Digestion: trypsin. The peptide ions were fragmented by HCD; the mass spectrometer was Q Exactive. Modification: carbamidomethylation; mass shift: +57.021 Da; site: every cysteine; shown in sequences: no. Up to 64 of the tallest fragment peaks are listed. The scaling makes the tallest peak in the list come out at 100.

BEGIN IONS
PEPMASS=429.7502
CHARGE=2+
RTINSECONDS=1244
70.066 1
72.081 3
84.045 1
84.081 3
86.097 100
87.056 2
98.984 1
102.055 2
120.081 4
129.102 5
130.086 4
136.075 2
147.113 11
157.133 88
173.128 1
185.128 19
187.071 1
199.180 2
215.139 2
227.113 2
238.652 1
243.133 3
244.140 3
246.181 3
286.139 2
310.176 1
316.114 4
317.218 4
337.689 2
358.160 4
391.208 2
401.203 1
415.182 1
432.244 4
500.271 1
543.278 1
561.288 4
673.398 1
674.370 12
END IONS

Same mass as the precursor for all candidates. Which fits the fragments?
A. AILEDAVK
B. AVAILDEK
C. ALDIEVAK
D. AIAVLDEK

Which one? A, AILEDAVK.

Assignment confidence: almost certain
Identified fragments:
ion	m/z
imm(V)	72.081
imm(E-H2O)	84.045
imm(K-NH3)	84.081
imm(L/I)	86.097
imm(E)	102.055
y1-H2O	129.102
y1-NH3	130.086
y1	147.113
a2	157.133
b2	185.128
int(DA)	187.071
int(LE-CO)	215.139
int(LE)	243.133
y2	246.181
int(DAV)	286.139
int(EDA)	316.114
y3	317.218
y6^2	337.689
int(LED)	358.160
int(EDAV)	415.182
y4	432.244
y5-H2O	543.278
y5	561.288
y6	674.370